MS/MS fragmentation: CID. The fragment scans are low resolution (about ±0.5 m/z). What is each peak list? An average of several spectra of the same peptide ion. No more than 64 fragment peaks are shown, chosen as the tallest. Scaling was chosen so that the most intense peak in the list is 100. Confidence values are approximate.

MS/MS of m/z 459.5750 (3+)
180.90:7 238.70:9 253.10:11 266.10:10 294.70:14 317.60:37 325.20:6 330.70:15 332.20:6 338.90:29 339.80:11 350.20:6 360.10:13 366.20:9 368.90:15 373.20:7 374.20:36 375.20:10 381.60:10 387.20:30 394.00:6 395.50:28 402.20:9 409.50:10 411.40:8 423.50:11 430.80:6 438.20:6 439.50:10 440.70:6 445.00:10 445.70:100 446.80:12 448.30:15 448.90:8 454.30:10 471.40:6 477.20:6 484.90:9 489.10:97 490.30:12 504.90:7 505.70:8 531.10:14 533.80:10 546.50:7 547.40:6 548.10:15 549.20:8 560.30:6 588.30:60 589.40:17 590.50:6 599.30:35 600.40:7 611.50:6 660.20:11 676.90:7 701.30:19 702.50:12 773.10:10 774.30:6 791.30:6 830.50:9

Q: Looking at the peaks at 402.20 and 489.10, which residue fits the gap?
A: The gap equals 86.90 and corresponds to serine (S), which has a residue mass of 87.03.

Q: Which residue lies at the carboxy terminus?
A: R = arginine.

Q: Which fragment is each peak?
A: y(5)²⁺ (294.70); b(5)²⁺ (338.90); y(3) (402.20); b(7)²⁺ (445.00); y(4) (489.10); y(4)+i (490.30); y(9)²⁺ (533.80); y(5) (588.30); y(5)+i (589.40); y(10)²⁺ (599.30); y(6) (701.30); y(7) (830.50)

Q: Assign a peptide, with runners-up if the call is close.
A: [+42.0106]-HMVHELVSNLR
Certainty: 0.99

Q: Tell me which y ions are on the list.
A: y3, y4, y5, y6, y7, y9 and y10.

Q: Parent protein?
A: Triosephosphate isomerase (tpiA, P0A858), residues 17 to 27.

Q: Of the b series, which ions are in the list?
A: b5 and b7.